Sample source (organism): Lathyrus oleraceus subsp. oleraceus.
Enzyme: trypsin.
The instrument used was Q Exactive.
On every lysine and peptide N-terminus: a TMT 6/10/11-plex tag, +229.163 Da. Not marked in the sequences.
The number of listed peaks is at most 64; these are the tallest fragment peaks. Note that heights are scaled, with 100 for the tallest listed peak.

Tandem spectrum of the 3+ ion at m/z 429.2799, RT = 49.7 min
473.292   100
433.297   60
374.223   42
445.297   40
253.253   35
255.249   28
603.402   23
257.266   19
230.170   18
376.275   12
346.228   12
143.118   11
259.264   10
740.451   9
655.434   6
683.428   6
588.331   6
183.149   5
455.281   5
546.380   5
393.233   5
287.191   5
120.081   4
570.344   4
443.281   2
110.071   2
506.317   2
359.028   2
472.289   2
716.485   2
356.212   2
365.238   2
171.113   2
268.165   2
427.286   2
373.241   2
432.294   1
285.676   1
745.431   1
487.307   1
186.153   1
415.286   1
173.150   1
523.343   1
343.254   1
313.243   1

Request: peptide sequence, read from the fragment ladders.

The uncharged mass of the precursor at m/z 429.2799 (3+) is 1284.818 Da.

For the y series, read from the C-terminus and start from water plus a proton (19.018):
y1 376.275: +357.257 = K(+229.16)
y2 433.297: +57.022 = G
y3 546.380: +113.083 = L/I
y4 603.402: +57.022 = G
y5 716.485: +113.083 = L/I
Intact peptide (MH+) less the final y ion: 569.34 = residues not identified by this step

b series from the N-terminal end, starting value H+ (1.007):
b1 287.191: +286.184 = G with the terminal +229.16
b2 374.223: +87.032 = S
b3 473.292: +99.069 = V
b4 570.344: +97.052 = P
b5 683.428: +113.084 = L/I
b6 740.451: +57.023 = G
How far from the last b ion to MH+ minus water? 527.36 = residues not identified by this step

matched_peptide = GSVPIGIGK; calculated_mass = 1284.817 Da. Note that the steps do not separate L from I.

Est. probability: 0.99
Fragment matches: 473.292 [b3], 433.297 [y2], 374.223 [b2], 445.297 [a3], 603.402 [y4], 230.170 [tag ion], 376.275 [y1], 346.228 [a2], 143.118 [internal IG-CO], 740.451 [b6], 655.434 [a5], 683.428 [b5], 455.281 [b3-H2O], 546.380 [y3], 287.191 [b1], 570.344 [b4], 716.485 [y5], 356.212 [b2-H2O], 171.113 [internal IG], 268.165 [internal PIG], 415.286 [y2-H2O]